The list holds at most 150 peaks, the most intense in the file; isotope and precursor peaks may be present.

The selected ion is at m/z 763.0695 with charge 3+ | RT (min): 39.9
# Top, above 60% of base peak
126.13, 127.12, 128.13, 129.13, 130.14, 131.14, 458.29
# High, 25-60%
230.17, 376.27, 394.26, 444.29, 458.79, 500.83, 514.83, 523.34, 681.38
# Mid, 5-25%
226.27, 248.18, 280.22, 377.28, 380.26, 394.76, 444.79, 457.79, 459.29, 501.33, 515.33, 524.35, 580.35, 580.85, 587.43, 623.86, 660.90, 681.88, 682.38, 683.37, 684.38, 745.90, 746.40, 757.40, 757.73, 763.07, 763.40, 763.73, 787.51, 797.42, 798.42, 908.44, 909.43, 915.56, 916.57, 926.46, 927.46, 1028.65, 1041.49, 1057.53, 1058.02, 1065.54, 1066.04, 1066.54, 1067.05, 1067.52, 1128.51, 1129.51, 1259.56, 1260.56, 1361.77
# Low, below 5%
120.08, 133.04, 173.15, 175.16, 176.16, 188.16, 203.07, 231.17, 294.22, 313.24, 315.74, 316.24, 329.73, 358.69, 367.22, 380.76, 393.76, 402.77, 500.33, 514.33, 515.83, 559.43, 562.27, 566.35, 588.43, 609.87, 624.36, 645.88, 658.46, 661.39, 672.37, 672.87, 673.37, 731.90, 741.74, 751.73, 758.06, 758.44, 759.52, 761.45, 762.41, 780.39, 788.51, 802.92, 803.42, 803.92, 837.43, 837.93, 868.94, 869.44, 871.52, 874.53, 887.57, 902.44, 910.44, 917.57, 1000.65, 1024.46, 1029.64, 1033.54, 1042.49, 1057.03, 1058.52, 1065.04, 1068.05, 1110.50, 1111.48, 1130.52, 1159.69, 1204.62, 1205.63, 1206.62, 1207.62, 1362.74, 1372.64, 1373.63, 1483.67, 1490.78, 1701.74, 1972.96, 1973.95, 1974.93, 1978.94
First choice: (+229.16)-K(+229.16)AEQLMSDENC(+57.02)FK(+229.16)
Probability: 0.99
Precursor error: -3.9 ppm
Share of listed intensity explained: 77%
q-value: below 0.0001
Source protein: Paired amphipathic helix protein Sin3a (SIN3A, Q96ST3)
Peak identities:
120.08,immonium F
126.13,reporter
127.12,reporter
128.13,reporter
129.13,reporter
130.14,reporter
131.14,reporter
133.04,immonium C(cam)
203.07,internal-SD
230.17,intact tag
231.17,intact tag isotope
294.22,b1²⁺
329.73,b2²⁺
376.27,y1
377.28,y1 isotope
394.26,b3²⁺
394.76,b3²⁺ isotope
458.29,b4²⁺
458.79,b4²⁺ isotope
459.29,b4²⁺ 2nd isotope
514.83,b5²⁺
515.33,b5²⁺ isotope
515.83,b5²⁺ 2nd isotope
523.34,y2
524.35,y2 isotope
559.43,a1
580.35,b6²⁺
580.85,b6²⁺ isotope
587.43,b1
588.43,b1 isotope
623.86,b7²⁺
624.36,b7²⁺ isotope
658.46,b2
672.37,b8-H2O²⁺
672.87,b8-NH3²⁺
673.37,b8-NH3²⁺ isotope
681.38,b8²⁺
681.88,b8²⁺ isotope
682.38,b8²⁺ 2nd isotope
683.37,y3
745.90,b9²⁺
746.40,b9²⁺ isotope
759.52,a3
763.07,precursor³⁺
763.40,precursor³⁺ isotope
763.73,precursor³⁺ 2nd isotope
780.39,y4-NH3
787.51,b3
788.51,b3 isotope
797.42,y4
798.42,y4 isotope
802.92,b10²⁺
803.42,b10²⁺ isotope
803.92,b10²⁺ 2nd isotope
887.57,a4
908.44,y5-H2O
915.56,b4
916.57,b4 isotope
917.57,b4 2nd isotope
926.46,y5
927.46,y5 isotope
1000.65,a5
1024.46,y6-NH3
1028.65,b5
1041.49,y6
1042.49,y6 isotope
1110.50,y7-H2O
1111.48,y7-NH3
1128.51,y7
1129.51,y7 isotope
1130.52,y7 2nd isotope
1159.69,b6
1259.56,y8
1260.56,y8 isotope
1372.64,y9
1483.67,y10-NH3
1490.78,b9

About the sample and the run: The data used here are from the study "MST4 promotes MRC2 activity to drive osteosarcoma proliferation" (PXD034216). The sample comes from Homo sapiens. Conditions of this sample: strain: SaOS-2; material: osteosarcoma cells; tmt mix: MST4 overexpression and empty vector control, three replicates each. Proteolytic enzyme: trypsin. The instrument in this experiment was Orbitrap Fusion; ions were fragmented by HCD.